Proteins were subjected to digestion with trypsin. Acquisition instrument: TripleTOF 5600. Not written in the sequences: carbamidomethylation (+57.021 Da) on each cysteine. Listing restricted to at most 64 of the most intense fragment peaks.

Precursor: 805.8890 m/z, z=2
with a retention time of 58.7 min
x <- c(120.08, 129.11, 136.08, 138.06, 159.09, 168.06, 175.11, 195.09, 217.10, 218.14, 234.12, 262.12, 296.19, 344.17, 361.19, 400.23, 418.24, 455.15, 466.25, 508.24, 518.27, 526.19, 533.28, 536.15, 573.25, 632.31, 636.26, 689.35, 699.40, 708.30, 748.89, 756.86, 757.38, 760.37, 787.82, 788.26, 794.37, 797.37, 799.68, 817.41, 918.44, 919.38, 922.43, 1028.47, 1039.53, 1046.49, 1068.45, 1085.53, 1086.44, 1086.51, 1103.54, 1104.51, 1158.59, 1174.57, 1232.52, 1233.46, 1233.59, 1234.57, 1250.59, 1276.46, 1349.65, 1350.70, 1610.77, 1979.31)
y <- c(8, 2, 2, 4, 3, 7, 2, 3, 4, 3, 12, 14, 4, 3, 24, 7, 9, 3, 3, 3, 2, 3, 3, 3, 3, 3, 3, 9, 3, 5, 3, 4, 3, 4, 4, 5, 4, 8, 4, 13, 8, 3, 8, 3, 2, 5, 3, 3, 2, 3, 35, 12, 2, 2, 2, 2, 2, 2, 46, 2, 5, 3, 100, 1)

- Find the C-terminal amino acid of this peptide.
  The residue is lysine (K).

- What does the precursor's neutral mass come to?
  (m/z − 1.00728) × 2 = 1609.763 Da.

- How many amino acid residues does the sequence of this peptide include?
  A total of 15 residues.

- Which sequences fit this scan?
  1) NFVFGQTGAGNNWAK - firm

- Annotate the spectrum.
  y(4) = 518.27 | y(5) = 632.31 | y(6) = 689.35 | y(7) = 760.37 | y(8) = 817.41 | y(9) = 918.44 | y(10) = 1046.49 | y(11) = 1103.54 | y(12) = 1250.59 | y(13) = 1349.65 | b(2) = 262.12 | b(3) = 361.19 | b(7) = 794.37 | b(9) = 922.43 | y(10)-H2O = 1028.47 | y(11)-H2O = 1085.53 | y(11)-NH3 = 1086.51 | b(3)-NH3 = 344.17 | a(2) = 234.12 | precursor-NH3²⁺ = 797.37 | Imm-F = 120.08 | Imm-W = 159.09